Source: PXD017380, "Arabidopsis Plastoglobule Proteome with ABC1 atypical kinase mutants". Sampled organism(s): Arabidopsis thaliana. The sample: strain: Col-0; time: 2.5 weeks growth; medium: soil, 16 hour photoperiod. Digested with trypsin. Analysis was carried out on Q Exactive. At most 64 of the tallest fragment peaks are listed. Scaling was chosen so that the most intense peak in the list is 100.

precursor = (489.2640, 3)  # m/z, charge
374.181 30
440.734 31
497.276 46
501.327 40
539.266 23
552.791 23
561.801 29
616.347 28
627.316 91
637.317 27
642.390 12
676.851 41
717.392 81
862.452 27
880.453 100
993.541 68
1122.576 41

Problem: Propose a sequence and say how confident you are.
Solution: IVMELYTDKTPR
Match probability: 0.99

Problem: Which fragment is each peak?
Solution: y5 616.347 | y6 717.392 | y7 880.453 | y7++ 440.734 | y8 993.541 | y8++ 497.276 | y9 1122.576 | y9++ 561.801 | y10++ 627.316 | y11++ 676.851 | y7-H2O 862.452 | y9-H2O++ 552.791 | b11-H2O++ 637.317

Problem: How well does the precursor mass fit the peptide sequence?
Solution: The error is +3.8 ppm, given a calculated m/z of 489.2622.

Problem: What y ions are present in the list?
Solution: y5, y6, y7, y8, y9, y10 and y11.